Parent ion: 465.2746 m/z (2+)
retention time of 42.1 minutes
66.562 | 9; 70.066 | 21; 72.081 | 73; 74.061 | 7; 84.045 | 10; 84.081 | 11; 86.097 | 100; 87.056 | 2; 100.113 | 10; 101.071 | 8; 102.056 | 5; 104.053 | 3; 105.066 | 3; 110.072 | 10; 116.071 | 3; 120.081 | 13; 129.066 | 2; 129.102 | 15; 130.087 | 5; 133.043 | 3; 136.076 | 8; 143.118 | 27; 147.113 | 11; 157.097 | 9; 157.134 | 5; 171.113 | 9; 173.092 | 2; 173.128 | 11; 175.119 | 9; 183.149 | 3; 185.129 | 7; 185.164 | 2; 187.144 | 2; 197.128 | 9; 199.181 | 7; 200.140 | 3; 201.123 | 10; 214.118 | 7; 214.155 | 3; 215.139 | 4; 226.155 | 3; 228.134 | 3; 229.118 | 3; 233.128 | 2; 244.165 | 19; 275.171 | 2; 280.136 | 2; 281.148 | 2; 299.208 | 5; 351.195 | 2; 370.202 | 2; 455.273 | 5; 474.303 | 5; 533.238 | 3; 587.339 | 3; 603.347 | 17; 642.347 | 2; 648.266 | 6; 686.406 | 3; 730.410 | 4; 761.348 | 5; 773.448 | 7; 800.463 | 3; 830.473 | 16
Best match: VGGIETVVR
Certainty: firm
Formula: C40H72N12O13; Precursor mass error: +0.5 ppm; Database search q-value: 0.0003; From protein: Glycogen [starch] synthase (GL50803_00104031, A8BJ21); Residues: 31-39; Taxon: Giardia intestinalis; Order not fixed by the main ion series: T6-V8
Interpreted peaks: y1 175.119 | y4 474.303 | y5 603.347 | y7 773.448 | y8 830.473 | b2 157.097 | b3 214.118 | a2 129.102 | int GI-CO 143.118 | int GI 171.113 | int TV-CO 173.128 | int TV 201.123 | int GGI 228.134 | V immonium 72.081 | T immonium 74.061 | E-H2O immonium 84.045 | L/I immonium 86.097 | E immonium 102.056

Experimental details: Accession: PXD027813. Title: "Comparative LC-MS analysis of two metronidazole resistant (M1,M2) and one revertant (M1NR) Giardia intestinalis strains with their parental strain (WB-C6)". The sample was obtained from Giardia lamblia ATCC 50803. Experimental condition: material: trophozoite cells; medium: TYI-S-33; strain: WB-C6; genotype: parental, metronidazole sensitive. Enzyme used for proteolysis: trypsin. The instrument was Q Exactive Plus, and the fragmentation method was HCD.